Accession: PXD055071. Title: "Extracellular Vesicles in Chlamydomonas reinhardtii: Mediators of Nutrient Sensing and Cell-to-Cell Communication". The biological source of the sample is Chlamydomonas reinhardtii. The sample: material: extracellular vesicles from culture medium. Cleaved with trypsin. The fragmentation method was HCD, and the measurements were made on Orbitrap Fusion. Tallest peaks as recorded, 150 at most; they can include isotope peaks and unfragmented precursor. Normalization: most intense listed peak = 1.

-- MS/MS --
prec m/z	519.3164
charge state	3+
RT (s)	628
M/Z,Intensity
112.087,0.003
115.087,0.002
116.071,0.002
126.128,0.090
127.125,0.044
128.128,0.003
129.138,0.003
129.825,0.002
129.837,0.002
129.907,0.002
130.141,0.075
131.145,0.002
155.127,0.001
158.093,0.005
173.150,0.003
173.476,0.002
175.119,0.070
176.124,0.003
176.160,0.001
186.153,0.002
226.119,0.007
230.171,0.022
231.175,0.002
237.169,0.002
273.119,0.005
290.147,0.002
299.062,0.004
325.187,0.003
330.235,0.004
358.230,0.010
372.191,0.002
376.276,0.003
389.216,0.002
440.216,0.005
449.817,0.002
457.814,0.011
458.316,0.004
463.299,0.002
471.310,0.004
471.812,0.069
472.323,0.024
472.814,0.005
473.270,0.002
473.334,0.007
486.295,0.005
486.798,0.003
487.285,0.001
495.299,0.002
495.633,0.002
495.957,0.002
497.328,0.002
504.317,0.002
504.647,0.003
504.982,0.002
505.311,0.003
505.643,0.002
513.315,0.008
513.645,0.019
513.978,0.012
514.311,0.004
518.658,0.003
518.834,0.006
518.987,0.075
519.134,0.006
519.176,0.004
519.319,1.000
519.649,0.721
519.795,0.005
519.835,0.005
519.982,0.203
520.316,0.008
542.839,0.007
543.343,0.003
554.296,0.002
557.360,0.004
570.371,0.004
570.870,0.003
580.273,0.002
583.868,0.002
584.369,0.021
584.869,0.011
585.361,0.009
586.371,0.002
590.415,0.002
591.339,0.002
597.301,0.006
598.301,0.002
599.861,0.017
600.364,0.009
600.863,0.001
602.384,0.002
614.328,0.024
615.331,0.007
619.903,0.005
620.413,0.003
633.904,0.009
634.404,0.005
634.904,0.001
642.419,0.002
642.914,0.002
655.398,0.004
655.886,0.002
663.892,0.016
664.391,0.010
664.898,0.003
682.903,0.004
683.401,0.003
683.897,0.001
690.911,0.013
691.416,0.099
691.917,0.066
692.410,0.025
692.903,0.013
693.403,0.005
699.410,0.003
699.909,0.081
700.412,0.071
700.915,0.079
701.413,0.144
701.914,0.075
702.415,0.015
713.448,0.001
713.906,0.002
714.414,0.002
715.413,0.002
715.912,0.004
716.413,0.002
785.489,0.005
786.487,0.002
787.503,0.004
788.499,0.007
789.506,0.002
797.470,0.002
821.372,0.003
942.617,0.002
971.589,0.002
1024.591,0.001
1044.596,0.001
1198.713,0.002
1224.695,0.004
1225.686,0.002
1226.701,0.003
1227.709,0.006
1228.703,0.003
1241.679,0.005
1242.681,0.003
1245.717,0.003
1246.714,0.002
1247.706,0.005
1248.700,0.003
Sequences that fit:
  [+229.1629]-QNIK[+229.1629]PQVDR (high)
Precursor error: +1.7 ppm
Intensity explained: 76%
Bonds covered: 7 of 8
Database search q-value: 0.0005
Neutral mass: 1554.927 Da
Residues whose order the peaks leave open: P5-Q6
Peaks accounted for: 112.087 R-NH3 immonium; 126.128 reporter; 127.125 reporter; 128.128 reporter; 129.138 reporter; 130.141 reporter; 131.145 reporter; 158.093 y1-NH3; 175.119 y1; 176.124 y1 isotope; 226.119 internal-PQ; 230.171 cleaved tag; 231.175 cleaved tag isotope; 273.119 y2-NH3; 290.147 y2; 325.187 internal-PQV; 330.235 a1; 358.230 b1; 372.191 y3-NH3; 389.216 y3; 440.216 internal-PQVD; 463.299 b4-NH3++; 471.812 b4++; 486.295 y6++; 486.798 y6++ isotope; 513.315 precursor-H2O+++; 513.645 precursor-NH3+++; 513.978 precursor-NH3+++ isotope; 514.311 precursor-NH3+++ 2nd isotope; 519.319 precursor+++; 519.649 precursor+++ isotope; 519.982 precursor+++ 2nd isotope; 520.316 precursor+++ 3rd isotope; 542.839 y7++; 543.343 y7++ isotope; 557.360 a3; 584.369 b6++; 584.869 b6++ isotope; 585.361 b3; 597.301 y5-NH3; 598.301 y5-NH3 isotope; 599.861 y8++; 600.364 y8++ isotope; 600.863 y8++ 2nd isotope; 614.328 y5; 615.331 y5 isotope; 633.904 b7++; 634.404 b7++ isotope; 634.904 b7++ 2nd isotope; 682.903 b8-NH3++; 683.401 b8-NH3++ isotope; 683.897 b8-NH3++ 2nd isotope; 691.416 b8++; 691.917 b8++ isotope; 942.617 b4; 971.589 y6; 1198.713 y8